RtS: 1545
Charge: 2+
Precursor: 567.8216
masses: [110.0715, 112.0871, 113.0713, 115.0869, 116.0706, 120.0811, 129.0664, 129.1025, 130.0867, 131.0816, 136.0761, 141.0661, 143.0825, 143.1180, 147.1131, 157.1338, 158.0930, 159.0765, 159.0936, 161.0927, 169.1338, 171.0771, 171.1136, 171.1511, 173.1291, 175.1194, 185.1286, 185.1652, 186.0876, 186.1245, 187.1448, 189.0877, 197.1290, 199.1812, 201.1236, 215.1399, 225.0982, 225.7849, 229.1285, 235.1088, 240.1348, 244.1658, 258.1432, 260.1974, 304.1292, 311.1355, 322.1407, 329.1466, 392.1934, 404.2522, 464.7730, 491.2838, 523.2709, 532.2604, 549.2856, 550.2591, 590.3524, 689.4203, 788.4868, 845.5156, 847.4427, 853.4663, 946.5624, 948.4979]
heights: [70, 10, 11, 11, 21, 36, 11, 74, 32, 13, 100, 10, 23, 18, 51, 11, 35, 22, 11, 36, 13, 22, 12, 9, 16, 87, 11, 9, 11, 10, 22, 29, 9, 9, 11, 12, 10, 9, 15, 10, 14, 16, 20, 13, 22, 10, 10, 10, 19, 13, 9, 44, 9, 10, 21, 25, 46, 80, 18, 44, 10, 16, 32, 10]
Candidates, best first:
* TSTGVVVSGSLK (prob. 99%)
Chemical formula: C48H87N13O18
Calculated mass: 1133.6292 Da
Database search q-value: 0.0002
Neutral mass: 1133.629 Da
Stretches of unproven order: T1-S2, G9-S10
Identified fragments: y1 (147.1131) | y2 (260.1974) | y4 (404.2522) | y5 (491.2838) | y6 (590.3524) | y7 (689.4203) | y8 (788.4868) | y9 (845.5156) | y10 (946.5624) | b2 (189.0877) | y1-H2O (129.1025) | y1-NH3 (130.0867) | y10-H2O++ (464.7730) | b2-H2O (171.0771) | b4-H2O (329.1466) | a2 (161.0927) | internal TGV-H2O (240.1348) | internal TGV (258.1432)

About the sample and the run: Proteolysis: trypsin. Which fragmentation method? HCD.